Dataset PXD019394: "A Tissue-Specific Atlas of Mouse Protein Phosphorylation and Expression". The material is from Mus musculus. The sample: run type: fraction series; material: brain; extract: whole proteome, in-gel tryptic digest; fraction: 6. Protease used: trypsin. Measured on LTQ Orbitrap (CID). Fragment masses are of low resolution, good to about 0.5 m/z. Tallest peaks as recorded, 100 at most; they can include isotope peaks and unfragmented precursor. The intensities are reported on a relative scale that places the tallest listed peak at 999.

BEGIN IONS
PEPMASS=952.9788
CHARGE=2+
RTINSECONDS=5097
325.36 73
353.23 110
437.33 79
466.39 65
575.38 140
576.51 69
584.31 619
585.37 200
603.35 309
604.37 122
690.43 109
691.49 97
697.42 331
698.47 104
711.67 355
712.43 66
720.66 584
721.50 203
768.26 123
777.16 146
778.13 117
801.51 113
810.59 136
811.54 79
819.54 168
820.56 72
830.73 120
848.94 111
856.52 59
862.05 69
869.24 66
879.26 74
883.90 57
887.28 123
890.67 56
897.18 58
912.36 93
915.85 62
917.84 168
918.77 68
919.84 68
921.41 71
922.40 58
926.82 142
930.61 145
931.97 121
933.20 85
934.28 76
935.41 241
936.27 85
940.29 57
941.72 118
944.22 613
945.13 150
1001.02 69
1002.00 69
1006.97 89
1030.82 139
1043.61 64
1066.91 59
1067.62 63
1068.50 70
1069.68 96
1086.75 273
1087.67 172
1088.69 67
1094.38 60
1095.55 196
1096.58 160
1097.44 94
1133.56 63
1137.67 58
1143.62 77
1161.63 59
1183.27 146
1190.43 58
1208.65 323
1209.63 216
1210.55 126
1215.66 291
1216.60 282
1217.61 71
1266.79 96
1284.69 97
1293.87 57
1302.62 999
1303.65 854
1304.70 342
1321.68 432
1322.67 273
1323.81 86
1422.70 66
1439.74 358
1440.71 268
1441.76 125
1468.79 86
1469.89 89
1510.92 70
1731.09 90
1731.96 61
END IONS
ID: (pyro)-QQILHSEEFLIFFDR (confidence 99%)
Precursor error: -2.0 ppm | Explained intensity: 58% | Bond coverage: 9 of 14 | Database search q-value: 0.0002 | Source protein: Cytoplasmic dynein 1 intermediate chain 1 (Dync1i1, O88485) | Protein positions: 205-219 | Measured neutral mass: 1903.943 Da | Residues whose order the peaks leave open: Q1-I3, E8-F9, F13-R15
Ions assigned:
  437.33 y3
  584.31 y4
  697.42 y5
  810.59 y6
  1215.66 y9
  1302.62 y10
  1439.74 y11
  720.66 y11^2
  777.16 y12^2
  353.23 b3
  466.39 b4
  603.35 b5
  690.43 b6
  819.54 b7
  1095.55 b9
  1208.65 b10
  1321.68 b11
  1468.79 b12
  1068.50 y8-H2O
  1284.69 y10-H2O
  1422.70 y11-NH3
  801.51 b7-H2O
  325.36 a3
  575.38 a5
  1067.62 a9
  944.22 precursor-H2O^2
  604.37 b5 isotope
  698.47 y5 isotope
  811.54 y6 isotope
  820.56 b7 isotope
  1096.58 b9 isotope
  1209.63 b10 isotope
  1216.60 y9 isotope
  1303.65 y10 isotope
  1322.67 b11 isotope
  1440.71 y11 isotope
  1469.89 b12 isotope